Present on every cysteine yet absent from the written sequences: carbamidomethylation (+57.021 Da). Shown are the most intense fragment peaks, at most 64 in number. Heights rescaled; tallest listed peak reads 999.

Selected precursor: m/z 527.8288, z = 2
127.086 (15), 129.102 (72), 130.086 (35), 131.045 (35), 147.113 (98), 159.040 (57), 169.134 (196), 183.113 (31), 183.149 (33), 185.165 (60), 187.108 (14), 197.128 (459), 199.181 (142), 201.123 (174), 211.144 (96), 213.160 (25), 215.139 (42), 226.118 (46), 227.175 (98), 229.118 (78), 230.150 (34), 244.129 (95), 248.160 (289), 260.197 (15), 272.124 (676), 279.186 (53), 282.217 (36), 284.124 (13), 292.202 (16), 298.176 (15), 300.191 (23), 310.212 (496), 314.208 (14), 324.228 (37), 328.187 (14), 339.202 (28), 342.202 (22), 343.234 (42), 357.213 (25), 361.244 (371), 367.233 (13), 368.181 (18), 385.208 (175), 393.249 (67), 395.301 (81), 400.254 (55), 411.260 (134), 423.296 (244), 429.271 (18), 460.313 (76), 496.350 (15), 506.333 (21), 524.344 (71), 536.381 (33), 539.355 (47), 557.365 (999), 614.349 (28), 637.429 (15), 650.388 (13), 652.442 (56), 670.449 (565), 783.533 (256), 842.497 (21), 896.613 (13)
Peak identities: y1 +K = 147.11; y2 +T = 248.16; y3 +I = 361.24; y4 +V = 460.31; y5 +P = 557.37; y5^2 = 279.19; y6 +L = 670.45; y7 +L = 783.53; y8 +I = 896.61; b1 +[+43.0058]-D = 159.04; b2 +I = 272.12; b3 +L = 385.21; y1-H2O = 129.10; y1-NH3 = 130.09; y2-H2O = 230.15; y3-H2O = 343.23; y5-H2O = 539.36; y6-H2O = 652.44; a1 = 131.05; a2 = 244.13; a3 = 357.21; internal-PV-CO = 169.13; internal-LP-CO = 183.15; internal-VI-CO = 185.17; internal-PV = 197.13; internal-IL-CO = 199.18; internal-LP = 211.14; internal-VI = 213.16; internal-IT = 215.14; internal-IL = 227.18; internal-LPV = 310.21; internal-VIT = 314.21; internal-LLP = 324.23; internal-PVIT = 411.26; internal-LLPV = 423.30
Match: [+43.0058]-DILLPVITK (confident)
Modified residues: carbamylation on the N-terminus
Precursor mass error: -0.3 ppm
Bond coverage: 8 of 8
Protein match: Dedicator of cytokinesis protein 2 (DOCK2, Q92608)
Protein positions: 855-863
Taxon: Homo sapiens

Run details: The sample derives from Homo sapiens. The sample: clinical group: histologically normal; time: adult; material: CD4+ T cells; extract: basic reversed-phase peptide fractionation; method: basic reversed-phase fractionation, LTQ Orbitrap Elite; fraction: 14. The proteins were cleaved with trypsin. The peptide ions were fragmented by HCD.